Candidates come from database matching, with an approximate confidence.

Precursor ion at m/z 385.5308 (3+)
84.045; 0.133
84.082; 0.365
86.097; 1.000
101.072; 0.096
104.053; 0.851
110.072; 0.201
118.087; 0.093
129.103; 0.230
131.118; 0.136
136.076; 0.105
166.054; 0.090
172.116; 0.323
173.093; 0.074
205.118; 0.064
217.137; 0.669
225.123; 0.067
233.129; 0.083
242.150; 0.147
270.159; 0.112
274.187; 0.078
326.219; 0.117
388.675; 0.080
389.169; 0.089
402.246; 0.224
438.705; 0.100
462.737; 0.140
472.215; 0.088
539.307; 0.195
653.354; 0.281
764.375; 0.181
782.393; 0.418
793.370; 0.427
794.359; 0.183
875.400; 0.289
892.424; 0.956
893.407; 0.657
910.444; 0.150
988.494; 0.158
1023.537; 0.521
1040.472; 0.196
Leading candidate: MLQENHQRV
ID confidence: 0.99
Modified residues: none
Chemical formula: C47H79N17O15S
Precursor mass error: +3.8 ppm
Bond coverage: 8 of 8
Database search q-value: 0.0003
Organism: Homo sapiens
What each peak is:
- 118.087: y1 +V
- 274.187: y2 +R
- 402.246: y3 +Q
- 539.307: y4 +H
- 270.159: y4++
- 653.354: y5 +N
- 782.393: y6 +E
- 910.444: y7 +Q
- 1023.537: y8 +L
- 764.375: y6-H2O
- 892.424: y7-H2O
- 893.407: y7-NH3
- 217.137: a2
- 242.150: int LQ
- 84.045: imm(E-H2O)
- 86.097: imm(L/I)
- 101.072: imm(Q)
- 104.053: imm(M)
- 110.072: imm(H)

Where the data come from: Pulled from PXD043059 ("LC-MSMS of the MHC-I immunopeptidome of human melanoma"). The sample material stems from Homo sapiens. Conditions of this sample: extract: MHC class I immunoprecipitated peptides. There was no protease digestion in this experiment. Which instrument? orbitrap.